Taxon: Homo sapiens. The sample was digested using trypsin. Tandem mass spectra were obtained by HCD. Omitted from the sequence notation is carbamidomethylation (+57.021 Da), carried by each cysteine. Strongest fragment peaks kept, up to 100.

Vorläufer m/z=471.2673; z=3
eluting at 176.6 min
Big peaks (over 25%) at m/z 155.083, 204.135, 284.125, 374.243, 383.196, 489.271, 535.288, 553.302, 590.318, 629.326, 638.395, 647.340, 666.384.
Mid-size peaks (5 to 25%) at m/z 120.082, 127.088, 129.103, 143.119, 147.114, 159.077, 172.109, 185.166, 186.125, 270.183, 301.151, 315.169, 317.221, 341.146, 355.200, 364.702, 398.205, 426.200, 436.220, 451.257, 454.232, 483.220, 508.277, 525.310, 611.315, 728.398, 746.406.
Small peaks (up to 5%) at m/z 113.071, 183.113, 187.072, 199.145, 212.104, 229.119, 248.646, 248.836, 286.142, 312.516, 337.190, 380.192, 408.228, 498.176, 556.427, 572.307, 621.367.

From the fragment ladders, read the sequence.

The precursor m/z of 471.2673 at charge 3+ translates to a neutral mass of 1410.780 Da.

y ladder (C-terminus first), start = water + proton (19.018):
y1 147.114: +128.096 = K
y2 204.135: +57.021 = G
y3 317.221: +113.086 = L/I
y4 374.243: +57.022 = G
y5 489.271: +115.028 = possibly D
y6 590.318: +101.047 = T
y7 647.340: +57.022 = G
y8 746.406: +99.066 = V
Subtracting the last y ion from MH+: 665.38 = residues left unassigned

The b series is read from the N-terminus and starts from a proton (1.007):
b2 155.083: +154.076 = possibly G + P
b3 284.125: +129.042 = E
b4 383.196: +99.071 = V
b6 553.302: +170.106 = possibly A + V, or G + L/I
b7 666.384: +113.082 = L/I

Sequence with mass gaps: {154.076}EV{170.106}LVGT{115.028}GLGK. Each L may be isoleucine.

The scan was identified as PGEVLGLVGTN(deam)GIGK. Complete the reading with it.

154.076 Da is PG, whose residues add up to 154.074.
170.106 Da is LG, whose residues add up to 170.106.
115.028 Da is N(deam), whose residues add up to 115.027.
The peptide's calculated mass is 1410.772 Da.

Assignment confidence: high
Explained peaks: 147.114 [y1 +K] | 204.135 [y2 +G] | 317.221 [y3 +I] | 374.243 [y4 +G] | 489.271 [y5 +N(deam)] | 590.318 [y6 +T] | 647.340 [y7 +G] | 746.406 [y8 +V] | 155.083 [b2 +PG] | 284.125 [b3 +E] | 383.196 [b4 +V] | 553.302 [b6 +LG] | 666.384 [b7 +L] | 129.103 [y1-H2O] | 186.125 [y2-H2O] | 572.307 [y6-H2O] | 629.326 [y7-H2O] | 315.169 [y7-H2O 2+] | 728.398 [y8-H2O] | 364.702 [y8-H2O 2+] | 535.288 [b6-H2O] | 127.088 [a2] | 355.200 [a4] | 525.310 [a6] | 638.395 [a7] | 159.077 [internal GT] | 187.072 [internal GE] | 229.119 [internal EV] | 270.183 [internal VLG] | 286.142 [internal GEV]